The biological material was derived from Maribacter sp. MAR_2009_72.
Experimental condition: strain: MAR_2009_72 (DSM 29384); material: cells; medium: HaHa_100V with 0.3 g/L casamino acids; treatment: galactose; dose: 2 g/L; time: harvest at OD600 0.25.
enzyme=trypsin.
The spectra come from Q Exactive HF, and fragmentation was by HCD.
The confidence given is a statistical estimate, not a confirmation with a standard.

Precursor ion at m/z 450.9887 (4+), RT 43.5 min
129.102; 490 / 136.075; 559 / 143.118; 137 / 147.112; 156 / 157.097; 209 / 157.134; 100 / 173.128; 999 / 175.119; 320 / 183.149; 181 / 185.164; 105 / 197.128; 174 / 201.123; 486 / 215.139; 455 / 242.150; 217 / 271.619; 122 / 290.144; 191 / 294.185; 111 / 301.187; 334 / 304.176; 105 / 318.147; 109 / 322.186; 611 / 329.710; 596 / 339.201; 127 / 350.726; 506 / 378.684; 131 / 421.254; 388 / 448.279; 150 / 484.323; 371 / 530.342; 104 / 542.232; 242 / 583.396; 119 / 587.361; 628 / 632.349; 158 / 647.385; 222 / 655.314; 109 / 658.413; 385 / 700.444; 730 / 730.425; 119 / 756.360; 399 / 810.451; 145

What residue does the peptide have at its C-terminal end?
Arginine [R].

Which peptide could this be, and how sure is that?
1. ALHVPNVNSITLHDDR 99%

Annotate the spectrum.
157.134 a2, 175.119 y1, 271.619 y4 2+, 290.144 y2, 304.176 b3-H2O, 322.186 b3, 378.684 y6 2+, 421.254 b4, 542.232 y4, 632.349 b6, 655.314 y5, 756.360 y6

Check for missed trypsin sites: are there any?
There are none.

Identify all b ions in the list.
b3, b4 and b6.